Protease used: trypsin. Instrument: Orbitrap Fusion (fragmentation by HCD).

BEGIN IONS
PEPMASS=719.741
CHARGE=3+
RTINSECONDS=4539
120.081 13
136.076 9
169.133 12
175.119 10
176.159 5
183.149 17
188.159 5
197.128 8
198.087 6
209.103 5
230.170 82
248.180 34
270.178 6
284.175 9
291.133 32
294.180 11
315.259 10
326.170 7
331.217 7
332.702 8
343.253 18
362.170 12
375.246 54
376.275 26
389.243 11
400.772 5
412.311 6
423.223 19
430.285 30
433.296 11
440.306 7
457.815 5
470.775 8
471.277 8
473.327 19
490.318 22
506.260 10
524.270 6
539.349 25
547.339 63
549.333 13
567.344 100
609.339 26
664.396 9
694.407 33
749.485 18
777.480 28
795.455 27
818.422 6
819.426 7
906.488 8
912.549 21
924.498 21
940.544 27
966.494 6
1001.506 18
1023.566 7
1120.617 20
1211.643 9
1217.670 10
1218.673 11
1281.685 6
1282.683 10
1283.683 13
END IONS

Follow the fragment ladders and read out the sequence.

The uncharged mass of the precursor at m/z 719.741 (3+) is 2156.201 Da.

Here is the y series, read from the C-terminus and starting from water plus a proton (19.018):
y1 376.275: +357.257 = K(+229.16)
y2 433.296: +57.021 = G
y3 490.318: +57.022 = G
y4 547.339: +57.021 = G
y5 694.407: +147.068 = F
y6 795.455: +101.048 = T
y7 924.498: +129.043 = E
y8 1023.566: +99.068 = V
y9 1120.617: +97.051 = P
y10 1217.670: +97.053 = P
MH+ minus the last y ion: 939.54 = unidentified residues

From a start of one proton (1.007), the b ions read from the N-terminal end:
b1 343.253: +342.246 = L/I with the terminal +229.16
b2 430.285: +87.032 = S
b3 567.344: +137.059 = H
b4 664.396: +97.052 = P
b5 777.480: +113.084 = L/I
b6 940.544: +163.064 = Y

Matched to (tmt)-ISHPIYPPVETFGGGK(tmt), 2156.204 Da calc. Caveat: nothing in these steps tells L from I.

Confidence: 99%
What each peak is: 120.081 -> imm F, 136.076 -> imm Y, 169.133 -> int PV-CO, 197.128 -> int PV, 230.170 -> tag ion, 284.175 -> b3²⁺, 294.180 -> int PPV, 315.259 -> a1, 326.170 -> int PVE, 332.702 -> b4²⁺, 343.253 -> b1, 376.275 -> y1, 389.243 -> b5²⁺, 423.223 -> int PPVE, 430.285 -> b2, 433.296 -> y2, 470.775 -> b6²⁺, 471.277 -> b6²⁺ iso1, 490.318 -> y3, 524.270 -> int PPVET, 539.349 -> a3, 547.339 -> y4, 549.333 -> b3-H2O, 567.344 -> b3, 609.339 -> y10²⁺, 664.396 -> b4, 694.407 -> y5, 749.485 -> a5, 777.480 -> b5, 795.455 -> y6, 906.488 -> y7-H2O, 912.549 -> a6, 924.498 -> y7, 940.544 -> b6, 1023.566 -> y8, 1120.617 -> y9, 1217.670 -> y10, 1218.673 -> y10 iso1